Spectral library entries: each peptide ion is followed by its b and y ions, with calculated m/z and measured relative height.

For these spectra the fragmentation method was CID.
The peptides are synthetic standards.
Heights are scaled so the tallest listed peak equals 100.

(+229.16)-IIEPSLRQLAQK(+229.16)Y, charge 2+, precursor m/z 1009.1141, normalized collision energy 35
716.927 100 [y10^2+]; 918.577 57 [b12^2+]; 1432.847 54 [y10]; 979.577 38 [y6];
585.381 36 [b3]; 1674.974 18 [y12]; 343.254 15 [b1]; 456.338 14 [b2];
1561.890 14 [y11]; 738.435 13 [y4]; 539.339 10 [y2]; 837.991 10 [y12^2+];
851.519 9 [y5]; 1478.889 9 [b11]; 667.398 8 [y3]; 1350.831 8 [b10];
1038.651 6 [b7]; 1135.678 6 [y7]; 1279.794 5 [b9]; 739.948 4 [b11^2+];
1166.709 4 [b8]; 583.858 3 [b8^2+]; 769.466 3 [b5]; 781.449 3 [y11^2+];
1248.763 3 [y8]; 1335.795 3 [y9]; 668.401 2 [y9^2+]; 882.550 2 [b6];
624.885 1 [y8^2+]; 640.400 1 [b9^2+]; 675.919 1 [b10^2+]; 682.434 1 [b4]

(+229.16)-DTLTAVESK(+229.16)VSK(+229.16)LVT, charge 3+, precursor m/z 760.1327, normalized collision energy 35
660.377 100 [b4]; 702.411 67 [b9^2+]; 959.525 37 [b7]; 967.601 37 [y14^2+];
860.535 30 [y12^2+]; 776.508 26 [y5]; 724.958 22 [y9^2+]; 731.414 22 [b5];
830.482 22 [b6]; 345.197 19 [b1]; 875.576 19 [y6]; 559.329 15 [b3];
689.476 15 [y4]; 795.461 15 [b11^2+]; 917.077 15 [y13^2+]; 446.245 11 [b2];
810.011 11 [y11^2+]; 774.492 7 [y10^2+]; 1030.632 7 [b13^2+]; 1046.557 7 [b8];
616.921 4 [y7^2+]; 1319.866 4 [y8]

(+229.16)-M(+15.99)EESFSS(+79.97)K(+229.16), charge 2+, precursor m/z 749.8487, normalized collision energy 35
376.276 100 [y1]; 635.291 49 [b3]; 497.228 40 [y6^2+]; 722.323 32 [b4];
864.407 30 [y5]; 869.391 27 [b5]; 506.248 25 [b2]; 377.206 20 [b1];
630.306 15 [y3]; 956.423 12 [b6]; 561.750 8 [y7^2+]; 777.375 8 [y4];
543.274 7 [y2]; 1123.422 7 [b7]; 993.449 6 [y6]; 1122.492 6 [y7];
389.191 2 [y4^2+]

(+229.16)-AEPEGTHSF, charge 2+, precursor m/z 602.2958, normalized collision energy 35
519.756 100 [b8^2+]; 476.240 60 [b7^2+]; 814.414 46 [b6]; 656.345 23 [b4];
430.250 17 [b2]; 548.246 11 [y5]; 390.177 10 [y3]; 774.342 9 [y7];
713.367 8 [b5]; 951.473 5 [b7]; 253.118 3 [y2]; 301.207 2 [b1];
491.225 1 [y4]; 527.303 1 [b3]

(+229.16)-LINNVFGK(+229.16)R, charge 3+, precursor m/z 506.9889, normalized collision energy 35
672.924 100 [b8^2+]; 589.398 80 [y3]; 684.424 77 [b4]; 343.254 30 [b1];
570.381 27 [b3]; 456.338 23 [b2]; 783.493 23 [b5]; 532.377 17 [y2];
368.737 13 [y4^2+]; 175.119 10 [y1]; 736.467 10 [y4]; 418.271 7 [y5^2+];
475.293 7 [y6^2+]; 930.561 3 [b6]

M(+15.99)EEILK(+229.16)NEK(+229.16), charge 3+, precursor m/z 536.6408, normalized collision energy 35
495.281 100 [b6^2+]; 545.355 90 [y5^2+]; 488.813 77 [y4^2+]; 619.361 66 [y3];
519.212 61 [b4]; 376.276 54 [y1]; 666.419 46 [y7^2+]; 505.318 41 [y2];
616.823 36 [b8^2+]; 601.897 25 [y6^2+]; 406.128 20 [b3]; 632.296 15 [b5];
552.302 13 [b7^2+]; 277.085 12 [b2]; 730.940 7 [y8^2+]; 310.184 1 [y3^2+]

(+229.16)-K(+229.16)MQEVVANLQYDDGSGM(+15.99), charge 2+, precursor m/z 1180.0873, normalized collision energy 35
1074.638 100 [b5]; 939.513 96 [b12^2+]; 800.468 63 [b10^2+]; 997.027 61 [b13^2+];
679.897 46 [b8^2+]; 1244.744 46 [b7]; 975.570 43 [b4]; 1069.054 43 [b15^2+];
1471.871 39 [b9]; 736.439 37 [b9^2+]; 1097.564 37 [b16^2+]; 1358.787 37 [b8];
587.428 35 [b1]; 1599.929 30 [b10]; 1025.538 24 [b14^2+]; 760.245 15 [y7];
846.527 15 [b3]; 882.000 11 [b11^2+]; 718.469 9 [b2]; 888.304 9 [y8];
1762.993 9 [b11]; 1001.388 7 [y9]; 1115.431 7 [y10]; 597.182 4 [y6];
482.155 2 [y5]; 1285.536 2 [y12]; 1878.020 2 [b12]

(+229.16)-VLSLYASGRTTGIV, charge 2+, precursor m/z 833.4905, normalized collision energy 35
774.951 100 [b13^2+]; 805.502 65 [b5]; 718.409 58 [b12^2+]; 1337.742 56 [y13];
1024.542 45 [y10]; 1224.658 42 [y12]; 861.479 34 [y9]; 329.239 30 [b1];
790.442 30 [y8]; 689.898 26 [b11^2+]; 876.539 26 [b6]; 642.439 25 [b4];
1137.626 24 [y11]; 442.323 22 [b2]; 529.355 22 [b3]; 703.410 17 [y7];
588.851 14 [b9^2+]; 963.571 11 [b7]; 639.374 8 [b10^2+]; 669.375 7 [y13^2+];
1020.593 6 [b8]; 646.388 5 [y6]; 1435.811 5 [b12]; 512.775 3 [y10^2+];
1176.694 3 [b9]; 569.317 2 [y11^2+]; 612.833 2 [y12^2+]; 1378.789 2 [b11];
352.208 1 [y7^2+]; 431.243 1 [y9^2+]; 490.287 1 [y5]

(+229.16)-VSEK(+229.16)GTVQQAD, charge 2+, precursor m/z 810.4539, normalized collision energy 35
708.417 100 [b9^2+]; 743.935 75 [b10^2+]; 644.387 45 [b8^2+]; 1291.669 16 [y10];
580.358 15 [b7^2+]; 1159.709 14 [b7]; 530.824 12 [b6^2+]; 1287.767 9 [b8];
1075.594 8 [y8]; 545.313 7 [b3]; 902.571 7 [b4]; 1060.640 6 [b6];
329.239 5 [b1]; 959.593 4 [b5]; 416.271 2 [b2]; 480.300 2 [b5^2+];
1204.637 2 [y9]

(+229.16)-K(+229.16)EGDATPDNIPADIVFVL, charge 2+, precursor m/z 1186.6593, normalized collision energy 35
891.967 100 [b13^2+]; 1071.578 80 [b16^2+]; 1499.811 65 [b10]; 998.044 57 [b15^2+];
750.409 56 [b10^2+]; 888.519 36 [b4]; 948.509 36 [b14^2+]; 1272.684 29 [b8];
1060.604 28 [b6]; 693.867 15 [b9^2+]; 1121.112 14 [b17^2+]; 1386.727 13 [b9];
873.508 7 [y8]; 959.556 7 [b5]; 1312.715 5 [y12]; 716.471 4 [b2];
834.454 3 [b12^2+]; 798.935 2 [b11^2+]; 1484.800 2 [y14]; 1667.901 2 [b12];
1782.927 2 [b13]; 1896.011 2 [b14]; 773.492 1 [b3]; 1995.080 1 [b15]

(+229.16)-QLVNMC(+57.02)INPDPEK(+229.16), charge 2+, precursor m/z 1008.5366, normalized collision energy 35
602.371 100 [y3]; 1414.702 73 [b10]; 1202.622 25 [b8]; 814.451 17 [y5];
975.495 15 [b6]; 1088.579 12 [b7]; 376.276 11 [y1]; 815.465 11 [b5];
928.494 9 [y6]; 570.381 8 [b3]; 684.424 8 [b4]; 1446.692 7 [y10];
471.313 6 [b2]; 1201.608 6 [y8]; 358.229 5 [b1]; 601.308 5 [y8^2+];
717.398 3 [y4]; 1041.578 3 [y7]; 1332.649 3 [y9]; 1545.760 3 [y11];
1640.797 3 [b12]; 1658.844 3 [y12]; 1299.675 2 [b9]; 505.318 1 [y2]

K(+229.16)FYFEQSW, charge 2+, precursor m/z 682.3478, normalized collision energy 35
580.303 100 [b7^2+]; 1072.567 48 [b6]; 944.508 42 [b5]; 815.465 25 [b4];
292.129 17 [y2]; 505.334 16 [b2]; 1159.599 13 [b7]; 536.787 12 [b6^2+];
859.362 11 [y6]; 472.758 7 [b5^2+]; 549.230 7 [y4]; 696.299 7 [y5];
420.188 5 [y3]; 205.097 3 [y1]; 408.236 2 [b4^2+]

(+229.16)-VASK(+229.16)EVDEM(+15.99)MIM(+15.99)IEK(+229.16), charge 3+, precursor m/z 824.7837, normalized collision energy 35
594.355 100 [b7^2+]; 797.915 81 [b10^2+]; 765.438 43 [y4]; 854.457 43 [b11^2+];
700.837 33 [y9^2+]; 658.877 29 [b8^2+]; 376.276 24 [y1]; 732.394 24 [b9^2+];
927.974 24 [b12^2+]; 487.308 19 [b3]; 505.318 19 [y2]; 618.402 19 [y3];
984.516 14 [b13^2+]; 1049.038 14 [b14^2+]; 536.842 10 [b6^2+]; 878.522 10 [y5];
1009.562 10 [y6]; 1156.598 10 [y7]; 1285.640 10 [y8]; 814.893 5 [y11^2+];
973.608 5 [b5]; 1072.677 5 [b6]